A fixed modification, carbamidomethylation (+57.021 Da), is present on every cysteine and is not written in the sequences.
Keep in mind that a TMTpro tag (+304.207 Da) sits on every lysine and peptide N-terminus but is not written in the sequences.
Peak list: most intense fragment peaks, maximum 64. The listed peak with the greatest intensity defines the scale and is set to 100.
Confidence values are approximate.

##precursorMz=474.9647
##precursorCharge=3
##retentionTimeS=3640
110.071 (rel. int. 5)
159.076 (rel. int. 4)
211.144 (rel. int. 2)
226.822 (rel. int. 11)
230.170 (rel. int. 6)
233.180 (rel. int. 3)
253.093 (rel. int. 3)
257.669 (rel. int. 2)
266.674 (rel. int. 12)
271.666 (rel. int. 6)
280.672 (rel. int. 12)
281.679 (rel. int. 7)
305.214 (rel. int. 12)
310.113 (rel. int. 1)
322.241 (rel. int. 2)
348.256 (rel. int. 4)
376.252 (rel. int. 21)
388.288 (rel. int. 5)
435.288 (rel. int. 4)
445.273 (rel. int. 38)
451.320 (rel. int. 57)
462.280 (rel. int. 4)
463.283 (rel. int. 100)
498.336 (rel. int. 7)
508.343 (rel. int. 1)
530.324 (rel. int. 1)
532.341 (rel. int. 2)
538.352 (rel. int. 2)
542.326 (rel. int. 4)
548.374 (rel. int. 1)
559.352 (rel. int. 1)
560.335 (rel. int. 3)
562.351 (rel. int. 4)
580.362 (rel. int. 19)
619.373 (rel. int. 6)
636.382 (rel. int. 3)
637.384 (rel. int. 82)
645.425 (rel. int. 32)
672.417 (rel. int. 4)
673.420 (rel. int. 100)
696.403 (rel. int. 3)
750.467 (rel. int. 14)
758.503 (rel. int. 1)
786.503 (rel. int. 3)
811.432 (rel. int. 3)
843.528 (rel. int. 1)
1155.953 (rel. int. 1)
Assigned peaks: 451.320 = y1 | 580.362 = y2 | 637.384 = y3 | 750.467 = y4 | 376.252 = b1 | 463.283 = b2 | 560.335 = b3 | 673.420 = b4 | 786.503 = b5 | 843.528 = b6 | 562.351 = y2-H2O | 281.679 = y2-H2O++ | 619.373 = y3-H2O | 445.273 = b2-H2O | 542.326 = b3-H2O | 348.256 = a1 | 435.288 = a2 | 532.341 = a3 | 645.425 = a4 | 211.144 = int. PL | 305.214 = cleaved tag
First choice: ASPLLGEK (99%)
Modified residues: only the fixed ones
Calculated monoisotopic mass: 1421.8739 Da
Bond coverage: 7 of 7
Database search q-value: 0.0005

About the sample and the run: The protein sample was treated with trypsin for digestion. Run on Orbitrap Fusion Lumos.